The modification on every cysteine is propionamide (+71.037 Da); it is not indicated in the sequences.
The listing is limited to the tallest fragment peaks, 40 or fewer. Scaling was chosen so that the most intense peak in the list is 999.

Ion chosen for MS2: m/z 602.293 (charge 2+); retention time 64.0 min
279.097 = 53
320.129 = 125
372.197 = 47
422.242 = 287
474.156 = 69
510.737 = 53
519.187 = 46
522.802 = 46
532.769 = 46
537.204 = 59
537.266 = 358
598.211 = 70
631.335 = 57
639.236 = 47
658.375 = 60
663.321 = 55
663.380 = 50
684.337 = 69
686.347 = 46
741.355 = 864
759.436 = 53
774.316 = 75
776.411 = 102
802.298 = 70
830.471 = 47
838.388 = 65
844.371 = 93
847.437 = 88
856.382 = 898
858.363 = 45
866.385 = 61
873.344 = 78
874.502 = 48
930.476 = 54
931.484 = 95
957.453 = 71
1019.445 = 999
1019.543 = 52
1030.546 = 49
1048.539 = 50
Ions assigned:
- y4, 422.242
- y5, 537.266
- y6, 684.337
- y7, 741.355
- y8, 856.382
- y9, 1019.445
- internal-YD, 279.097
Rank 1: AIYDGFDGFAK (confident)
Elemental formula: C57H78N12O17; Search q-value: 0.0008; Taxon: Homo sapiens; Measured neutral mass: 1202.571 Da; Cleavage: one end was not made by the enzyme; Order not fixed by the main ion series: A1-I2, G8-K11

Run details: The sample was prepared from Homo sapiens. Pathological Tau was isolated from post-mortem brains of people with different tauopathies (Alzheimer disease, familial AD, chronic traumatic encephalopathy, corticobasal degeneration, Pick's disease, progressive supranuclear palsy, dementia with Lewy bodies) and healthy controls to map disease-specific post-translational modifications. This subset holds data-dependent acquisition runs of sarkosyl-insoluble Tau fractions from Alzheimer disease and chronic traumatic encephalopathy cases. Sample conditions: material: cerebral cortex; clinical group: Alzheimer disease; extract: sarkosyl-insoluble fraction. The enzyme used for digestion was trypsin. Measurements were performed with timsTOF Pro as the instrument.